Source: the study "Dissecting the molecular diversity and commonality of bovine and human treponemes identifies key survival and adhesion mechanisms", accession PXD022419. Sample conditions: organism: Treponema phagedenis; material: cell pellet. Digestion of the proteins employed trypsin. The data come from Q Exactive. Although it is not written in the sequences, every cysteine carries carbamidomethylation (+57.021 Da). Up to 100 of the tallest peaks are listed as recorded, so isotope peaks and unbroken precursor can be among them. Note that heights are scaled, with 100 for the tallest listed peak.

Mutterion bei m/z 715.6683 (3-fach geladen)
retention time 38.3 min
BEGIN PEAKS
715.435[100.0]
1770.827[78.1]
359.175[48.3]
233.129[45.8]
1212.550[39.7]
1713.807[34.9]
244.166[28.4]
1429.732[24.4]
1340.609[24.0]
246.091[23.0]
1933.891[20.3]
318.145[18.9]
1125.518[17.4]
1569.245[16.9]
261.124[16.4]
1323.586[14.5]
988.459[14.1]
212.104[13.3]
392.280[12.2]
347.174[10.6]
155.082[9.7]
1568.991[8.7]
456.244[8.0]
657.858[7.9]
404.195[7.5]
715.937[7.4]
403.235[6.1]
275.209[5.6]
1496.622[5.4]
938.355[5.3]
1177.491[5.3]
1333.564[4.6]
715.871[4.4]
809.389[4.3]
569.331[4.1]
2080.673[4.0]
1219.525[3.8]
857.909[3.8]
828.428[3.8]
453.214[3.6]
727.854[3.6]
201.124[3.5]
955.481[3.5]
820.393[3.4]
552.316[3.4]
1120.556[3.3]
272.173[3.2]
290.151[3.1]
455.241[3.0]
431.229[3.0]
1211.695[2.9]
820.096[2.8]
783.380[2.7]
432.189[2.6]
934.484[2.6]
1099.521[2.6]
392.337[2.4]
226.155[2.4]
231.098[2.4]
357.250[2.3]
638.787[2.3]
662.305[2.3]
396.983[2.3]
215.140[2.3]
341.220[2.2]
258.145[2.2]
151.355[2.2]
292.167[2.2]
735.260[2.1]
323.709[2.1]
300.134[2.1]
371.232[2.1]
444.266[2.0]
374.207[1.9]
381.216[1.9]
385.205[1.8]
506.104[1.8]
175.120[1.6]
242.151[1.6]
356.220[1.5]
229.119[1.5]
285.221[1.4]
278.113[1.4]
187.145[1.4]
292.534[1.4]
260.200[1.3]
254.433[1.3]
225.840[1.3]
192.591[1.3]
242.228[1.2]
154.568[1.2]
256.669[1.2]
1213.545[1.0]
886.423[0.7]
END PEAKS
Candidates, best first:
- GGPYGPYIQSHCFENYKK - 99%
PTMs: only the fixed ones; Formula: C98H137N25O28S; Backbone bonds with an ion: 10 of 17; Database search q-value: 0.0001; From protein: Glutamate--tRNA ligase (gltX, A0A0B7GWK5); Position in protein: 75-92; Neutral mass: 2143.983 Da; Residues whose order the peaks leave open: G1-P3, P6-I8, F13-E14, N15-Y16
Identified fragments:
| m/z | ion |
|---|---|
| 1770.827 | y14 |
| 1212.550 | y9 |
| 1713.807 | y13 |
| 1340.609 | y10 |
| 1933.891 | y15 |
| 318.145 | internal GPY |
| 1125.518 | y8 |
| 1323.586 | y10-NH3 |
| 988.459 | y7 |
| 212.104 | b3 |
| 404.195 | a5 |
| 275.209 | y2 |
| 828.428 | y6 |
| 552.316 | y4 |
| 431.229 | internal GPYI |
| 432.189 | b5 |
| 374.207 | internal PYI |
| 1213.545 | y9 isotope |